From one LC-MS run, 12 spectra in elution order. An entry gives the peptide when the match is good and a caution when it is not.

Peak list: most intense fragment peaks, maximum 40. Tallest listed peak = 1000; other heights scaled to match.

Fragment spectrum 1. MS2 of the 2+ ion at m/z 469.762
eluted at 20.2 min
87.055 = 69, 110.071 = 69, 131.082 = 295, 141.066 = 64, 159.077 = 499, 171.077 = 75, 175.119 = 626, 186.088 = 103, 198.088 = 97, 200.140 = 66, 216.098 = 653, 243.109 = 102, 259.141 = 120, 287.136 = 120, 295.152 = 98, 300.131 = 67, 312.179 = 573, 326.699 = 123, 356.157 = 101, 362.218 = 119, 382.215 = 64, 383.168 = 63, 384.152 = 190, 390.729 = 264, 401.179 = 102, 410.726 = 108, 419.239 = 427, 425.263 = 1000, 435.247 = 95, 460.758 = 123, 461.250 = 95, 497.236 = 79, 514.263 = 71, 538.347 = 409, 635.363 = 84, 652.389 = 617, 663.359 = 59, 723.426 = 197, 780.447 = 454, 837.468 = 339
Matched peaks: no assignments
Peptide call: unidentified

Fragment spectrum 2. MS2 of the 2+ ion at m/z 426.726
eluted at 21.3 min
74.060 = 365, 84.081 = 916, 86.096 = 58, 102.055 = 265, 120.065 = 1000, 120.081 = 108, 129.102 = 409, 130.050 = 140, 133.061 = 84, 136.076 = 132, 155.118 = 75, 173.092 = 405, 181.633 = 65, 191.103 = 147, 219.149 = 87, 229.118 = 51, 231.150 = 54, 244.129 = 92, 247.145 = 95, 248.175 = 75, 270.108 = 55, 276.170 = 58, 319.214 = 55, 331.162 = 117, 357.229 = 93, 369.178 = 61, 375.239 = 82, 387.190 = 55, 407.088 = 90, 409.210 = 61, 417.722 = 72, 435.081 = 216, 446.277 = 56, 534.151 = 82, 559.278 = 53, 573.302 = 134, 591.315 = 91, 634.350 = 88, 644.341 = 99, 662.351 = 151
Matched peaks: no assignments
Peptide call: none found

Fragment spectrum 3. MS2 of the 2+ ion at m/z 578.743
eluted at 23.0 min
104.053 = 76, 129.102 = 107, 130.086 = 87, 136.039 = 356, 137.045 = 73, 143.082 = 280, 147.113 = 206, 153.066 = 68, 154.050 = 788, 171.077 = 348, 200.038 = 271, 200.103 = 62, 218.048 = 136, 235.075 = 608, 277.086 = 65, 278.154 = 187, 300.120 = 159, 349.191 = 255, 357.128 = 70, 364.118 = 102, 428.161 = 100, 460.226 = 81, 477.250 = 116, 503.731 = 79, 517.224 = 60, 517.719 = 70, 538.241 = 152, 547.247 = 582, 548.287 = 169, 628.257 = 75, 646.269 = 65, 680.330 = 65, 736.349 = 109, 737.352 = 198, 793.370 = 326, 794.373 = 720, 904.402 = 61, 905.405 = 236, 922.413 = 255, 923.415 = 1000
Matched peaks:
| m/z | ion |
|---|---|
| 147.113 | y1 +K |
| 278.154 | y2 +M |
| 349.191 | y3 +A |
| 477.250 | y4 +Q |
| 548.287 | y5 +A |
| 736.349 | y7 +GM |
| 793.370 | y8 +G |
| 922.413 | y9 +E |
| 235.075 | b2 +SM[+15.9949] |
| 364.118 | b3 +E |
| 129.102 | y1-H2O |
| 130.086 | y1-NH3 |
| 460.226 | y4-NH3 |
| 904.402 | y9-H2O |
| 171.077 | b2-CH4SO |
| 300.120 | b3-CH4SO |
| 104.053 | Imm-M |
Peptide call: SM[+15.9949]EGGMAQAMK - 0.99
Modifications: oxidation on M2
Calculated mass: 1155.4723 Da
Intensity explained: 37%

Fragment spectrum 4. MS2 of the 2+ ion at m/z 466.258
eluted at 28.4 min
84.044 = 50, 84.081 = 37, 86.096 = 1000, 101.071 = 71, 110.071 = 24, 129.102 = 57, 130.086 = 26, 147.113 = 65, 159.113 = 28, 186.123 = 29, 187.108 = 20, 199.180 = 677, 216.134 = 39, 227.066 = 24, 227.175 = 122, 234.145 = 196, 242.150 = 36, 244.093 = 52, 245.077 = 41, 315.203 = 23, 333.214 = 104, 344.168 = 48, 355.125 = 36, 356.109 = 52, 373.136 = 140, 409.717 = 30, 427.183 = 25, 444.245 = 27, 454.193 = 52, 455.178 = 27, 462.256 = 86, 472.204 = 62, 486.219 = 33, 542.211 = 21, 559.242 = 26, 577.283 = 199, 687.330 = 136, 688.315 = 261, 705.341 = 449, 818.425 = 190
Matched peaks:
| m/z | ion |
|---|---|
| 147.113 | y1 +K |
| 234.145 | y2 +S |
| 333.214 | y3 +V |
| 462.256 | y4 +E |
| 818.425 | y7 +DQI |
| 409.717 | y7^2+ |
| 129.102 | y1-H2O |
| 130.086 | y1-NH3 |
| 216.134 | y2-H2O |
| 315.203 | y3-H2O |
| 444.245 | y4-H2O |
| 486.219 | DQIE internal |
| 84.044 | Imm-E-H2O |
| 84.081 | Imm-K-NH3 |
| 86.096 | Imm-L/I |
| 101.071 | Imm-Q |
Peptide call: LDQIEVSK - 0.95
Modifications: none
Calculated mass: 930.5022 Da
Intensity explained: 44%

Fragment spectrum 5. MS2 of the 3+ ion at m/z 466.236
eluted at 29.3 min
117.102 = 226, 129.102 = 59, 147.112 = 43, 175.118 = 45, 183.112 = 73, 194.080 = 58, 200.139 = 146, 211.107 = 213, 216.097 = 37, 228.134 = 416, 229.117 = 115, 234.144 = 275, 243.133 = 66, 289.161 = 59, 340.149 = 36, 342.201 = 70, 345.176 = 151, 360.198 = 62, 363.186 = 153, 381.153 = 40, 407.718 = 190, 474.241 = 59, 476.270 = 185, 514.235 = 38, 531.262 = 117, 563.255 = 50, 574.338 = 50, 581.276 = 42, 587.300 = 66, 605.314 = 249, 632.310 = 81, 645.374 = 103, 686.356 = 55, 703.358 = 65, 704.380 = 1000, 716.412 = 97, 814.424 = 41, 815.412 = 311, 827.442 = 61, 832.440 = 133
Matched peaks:
| m/z | ion |
|---|---|
| 175.118 | y1 +R |
| 289.161 | y3 +GG |
| 360.198 | y4 +A |
| 474.241 | y5 +N |
| 531.262 | y6 +G |
| 632.310 | y7 +T |
| 381.153 | b4 |
| 514.235 | y6-NH3 |
| 563.255 | b6-H2O |
Peptide call: GGHELSLATGNAGGR - 0.90
Modifications: none
Calculated mass: 1395.6855 Da
Intensity explained: 10%

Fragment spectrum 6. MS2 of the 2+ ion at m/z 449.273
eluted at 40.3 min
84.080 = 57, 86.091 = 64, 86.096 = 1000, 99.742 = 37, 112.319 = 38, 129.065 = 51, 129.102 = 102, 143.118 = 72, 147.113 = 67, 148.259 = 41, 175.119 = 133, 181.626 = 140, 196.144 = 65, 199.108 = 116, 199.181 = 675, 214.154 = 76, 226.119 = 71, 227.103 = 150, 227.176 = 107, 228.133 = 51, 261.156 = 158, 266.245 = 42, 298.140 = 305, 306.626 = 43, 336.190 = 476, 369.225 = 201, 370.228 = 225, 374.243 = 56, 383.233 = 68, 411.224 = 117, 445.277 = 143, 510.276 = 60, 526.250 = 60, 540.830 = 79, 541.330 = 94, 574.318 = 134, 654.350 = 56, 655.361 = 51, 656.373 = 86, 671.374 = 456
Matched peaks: no assignments
Peptide call: unassigned

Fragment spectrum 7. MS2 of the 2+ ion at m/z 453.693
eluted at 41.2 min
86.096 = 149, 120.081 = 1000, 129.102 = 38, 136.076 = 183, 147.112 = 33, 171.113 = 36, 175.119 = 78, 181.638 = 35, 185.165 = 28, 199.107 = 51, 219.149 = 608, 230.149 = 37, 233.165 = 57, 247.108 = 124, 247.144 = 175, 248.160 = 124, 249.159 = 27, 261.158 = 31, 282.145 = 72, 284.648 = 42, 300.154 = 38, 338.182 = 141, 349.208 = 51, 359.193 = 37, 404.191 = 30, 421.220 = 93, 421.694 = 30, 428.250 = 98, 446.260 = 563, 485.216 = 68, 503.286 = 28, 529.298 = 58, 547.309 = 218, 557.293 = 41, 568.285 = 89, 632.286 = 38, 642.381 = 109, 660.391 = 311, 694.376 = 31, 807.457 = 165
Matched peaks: no assignments
Peptide call: unassigned

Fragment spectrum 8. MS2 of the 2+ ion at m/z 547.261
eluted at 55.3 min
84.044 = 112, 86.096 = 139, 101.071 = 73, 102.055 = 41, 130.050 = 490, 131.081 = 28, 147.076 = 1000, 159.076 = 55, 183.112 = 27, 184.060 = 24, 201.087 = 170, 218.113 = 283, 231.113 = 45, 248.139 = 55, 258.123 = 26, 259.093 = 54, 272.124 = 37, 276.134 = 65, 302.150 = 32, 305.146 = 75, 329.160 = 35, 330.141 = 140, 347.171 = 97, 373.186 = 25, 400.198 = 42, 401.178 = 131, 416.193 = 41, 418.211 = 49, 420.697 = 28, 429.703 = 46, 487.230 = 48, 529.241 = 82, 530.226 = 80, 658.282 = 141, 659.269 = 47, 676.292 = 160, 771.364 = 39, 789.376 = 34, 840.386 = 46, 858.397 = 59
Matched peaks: no assignments
Peptide call: unknown

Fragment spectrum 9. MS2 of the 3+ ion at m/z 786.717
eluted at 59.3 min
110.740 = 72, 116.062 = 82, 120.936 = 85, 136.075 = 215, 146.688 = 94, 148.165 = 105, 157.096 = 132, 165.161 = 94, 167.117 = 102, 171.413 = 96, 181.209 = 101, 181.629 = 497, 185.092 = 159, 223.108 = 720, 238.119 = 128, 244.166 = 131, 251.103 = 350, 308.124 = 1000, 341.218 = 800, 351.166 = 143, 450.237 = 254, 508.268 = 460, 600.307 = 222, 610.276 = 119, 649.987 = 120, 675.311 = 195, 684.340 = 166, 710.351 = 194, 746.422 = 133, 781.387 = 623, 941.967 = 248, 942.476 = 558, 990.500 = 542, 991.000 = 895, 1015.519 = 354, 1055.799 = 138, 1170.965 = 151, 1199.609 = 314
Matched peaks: no assignments
Peptide call: unknown

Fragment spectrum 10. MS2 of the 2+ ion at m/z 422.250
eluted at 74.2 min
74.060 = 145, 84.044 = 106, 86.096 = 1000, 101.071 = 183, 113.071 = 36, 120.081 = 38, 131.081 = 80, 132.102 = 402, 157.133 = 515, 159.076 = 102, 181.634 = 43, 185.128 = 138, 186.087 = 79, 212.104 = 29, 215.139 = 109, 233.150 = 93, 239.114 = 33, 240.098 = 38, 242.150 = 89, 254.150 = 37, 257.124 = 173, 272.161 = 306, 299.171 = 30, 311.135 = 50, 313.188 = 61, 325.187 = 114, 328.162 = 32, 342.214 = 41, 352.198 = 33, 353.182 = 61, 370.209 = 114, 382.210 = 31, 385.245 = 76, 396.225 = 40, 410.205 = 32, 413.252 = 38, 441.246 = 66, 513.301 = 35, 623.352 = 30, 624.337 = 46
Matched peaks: no assignments
Peptide call: unknown

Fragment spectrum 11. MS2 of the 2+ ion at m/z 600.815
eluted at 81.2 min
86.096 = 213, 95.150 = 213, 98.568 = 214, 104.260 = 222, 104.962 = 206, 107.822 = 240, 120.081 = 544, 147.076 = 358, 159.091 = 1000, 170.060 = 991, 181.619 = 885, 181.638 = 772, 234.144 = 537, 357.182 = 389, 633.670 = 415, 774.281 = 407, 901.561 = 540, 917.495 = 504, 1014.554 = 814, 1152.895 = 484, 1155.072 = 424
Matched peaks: no assignments
Peptide call: unassigned

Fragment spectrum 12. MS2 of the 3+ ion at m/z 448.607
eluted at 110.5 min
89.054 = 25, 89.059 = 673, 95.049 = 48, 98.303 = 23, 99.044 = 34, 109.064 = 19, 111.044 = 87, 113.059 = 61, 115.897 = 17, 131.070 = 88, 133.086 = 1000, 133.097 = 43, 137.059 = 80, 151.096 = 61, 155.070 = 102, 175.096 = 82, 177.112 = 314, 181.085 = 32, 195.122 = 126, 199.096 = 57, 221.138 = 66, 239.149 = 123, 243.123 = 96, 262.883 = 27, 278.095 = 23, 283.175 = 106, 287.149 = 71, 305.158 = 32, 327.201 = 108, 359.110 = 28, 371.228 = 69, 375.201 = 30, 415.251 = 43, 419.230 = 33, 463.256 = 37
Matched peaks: no assignments
Peptide call: none found

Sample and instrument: Derived from Arabidopsis thaliana. Experimental condition: genotype: DCS1 overexpression (YFP tag); treatment: immunoprecipitation bait DCS1 (YFP tag). Digestion protease: trypsin. The mass spectrometer used was Orbitrap Fusion, with HCD as the fragmentation method.